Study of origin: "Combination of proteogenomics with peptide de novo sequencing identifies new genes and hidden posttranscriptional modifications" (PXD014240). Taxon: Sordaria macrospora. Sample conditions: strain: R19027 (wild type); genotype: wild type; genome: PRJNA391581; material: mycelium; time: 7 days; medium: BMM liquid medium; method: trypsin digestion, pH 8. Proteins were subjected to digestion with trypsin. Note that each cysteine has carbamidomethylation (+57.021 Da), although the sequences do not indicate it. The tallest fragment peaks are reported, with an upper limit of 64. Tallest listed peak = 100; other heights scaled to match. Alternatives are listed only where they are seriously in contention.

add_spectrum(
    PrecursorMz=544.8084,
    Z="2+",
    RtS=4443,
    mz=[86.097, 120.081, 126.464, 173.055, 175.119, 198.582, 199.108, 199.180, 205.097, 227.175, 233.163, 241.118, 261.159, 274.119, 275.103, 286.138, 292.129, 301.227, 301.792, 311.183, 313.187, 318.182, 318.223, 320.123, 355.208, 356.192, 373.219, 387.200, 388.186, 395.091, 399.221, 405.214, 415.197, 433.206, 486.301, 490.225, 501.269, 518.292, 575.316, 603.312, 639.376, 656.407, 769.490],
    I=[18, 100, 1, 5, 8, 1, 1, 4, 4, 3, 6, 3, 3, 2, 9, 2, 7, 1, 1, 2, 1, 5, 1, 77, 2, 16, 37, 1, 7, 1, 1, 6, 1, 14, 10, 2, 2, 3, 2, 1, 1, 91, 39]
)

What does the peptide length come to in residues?
Number of residues: 10.

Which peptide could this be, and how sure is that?
DGFLLGIPTR (99%)

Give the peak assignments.
86.097 immonium L/I | 120.081 immonium F | 173.055 b2 | 175.119 y1 | 199.108 int. PT | 199.180 int. LL-CO | 205.097 int. GF | 227.175 int. LL | 233.163 int. FL-CO | 261.159 int. FL | 292.129 a3 | 318.182 int. GFL | 320.123 b3 | 355.208 y3-H2O | 356.192 y3-NH3 | 373.219 y3 | 405.214 a4 | 415.197 b4-H2O | 433.206 b4 | 486.301 y4 | 575.316 a6 | 603.312 b6 | 639.376 y6-NH3 | 656.407 y6 | 769.490 y7